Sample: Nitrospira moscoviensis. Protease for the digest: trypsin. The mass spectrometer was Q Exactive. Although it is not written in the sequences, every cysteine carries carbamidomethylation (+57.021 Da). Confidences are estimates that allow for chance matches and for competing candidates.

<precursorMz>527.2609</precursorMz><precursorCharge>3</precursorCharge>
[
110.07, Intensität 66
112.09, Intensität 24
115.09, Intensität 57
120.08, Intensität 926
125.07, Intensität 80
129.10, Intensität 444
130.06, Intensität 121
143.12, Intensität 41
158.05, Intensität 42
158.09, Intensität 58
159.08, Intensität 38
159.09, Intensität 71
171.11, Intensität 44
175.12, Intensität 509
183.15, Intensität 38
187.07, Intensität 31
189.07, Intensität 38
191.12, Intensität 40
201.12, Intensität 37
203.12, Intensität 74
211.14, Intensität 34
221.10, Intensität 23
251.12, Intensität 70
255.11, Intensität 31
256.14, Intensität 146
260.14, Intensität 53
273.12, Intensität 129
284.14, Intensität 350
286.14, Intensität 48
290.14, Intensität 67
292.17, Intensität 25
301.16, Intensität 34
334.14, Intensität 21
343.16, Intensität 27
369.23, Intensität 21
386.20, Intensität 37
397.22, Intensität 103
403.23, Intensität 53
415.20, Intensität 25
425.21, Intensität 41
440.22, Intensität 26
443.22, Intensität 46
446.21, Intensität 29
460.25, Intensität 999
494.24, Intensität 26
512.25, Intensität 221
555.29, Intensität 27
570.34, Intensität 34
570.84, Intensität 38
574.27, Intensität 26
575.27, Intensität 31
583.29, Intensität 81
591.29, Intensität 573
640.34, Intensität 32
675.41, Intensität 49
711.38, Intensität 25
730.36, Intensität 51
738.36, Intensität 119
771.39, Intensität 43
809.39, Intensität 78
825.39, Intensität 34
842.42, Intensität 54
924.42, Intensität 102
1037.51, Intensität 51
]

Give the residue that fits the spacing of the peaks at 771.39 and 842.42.
The separation is 71.03, consistent with alanine (A) at residue mass 71.04.

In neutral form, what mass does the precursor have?
That works out to 1578.761 Da: (m/z − 1.00728) × 3.

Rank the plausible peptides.
MKPWLDAFMGLDR 0.98

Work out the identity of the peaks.
460.25 y4, 120.08 imm F, 591.29 y5, 175.12 y1, 284.14 internal-PW, 512.25 internal-PWLD, 256.14 internal-PW-28, 273.12 y2-17, 738.36 y6, 397.22 internal-PWL, 924.42 y8, 583.29 internal-PWLDA, 809.39 y7, 159.09 imm W, 290.14 y2, 158.09 y1-17, 842.42 b7, 260.14 b2, 403.23 y3, 730.36 internal-PWLDAF, 1037.51 y9, 286.14 internal-GLD, 443.22 y4-17, 171.11 internal-GL, 771.39 b6, 143.12 internal-GL-28, 159.08 internal-DA-28, 189.07 internal-MG, 386.20 b6(2+), 825.39 b7-17, 187.07 internal-DA, 574.27 y5-17, 415.20 internal-WLD, 112.09 imm R-17, 334.14 internal-DAF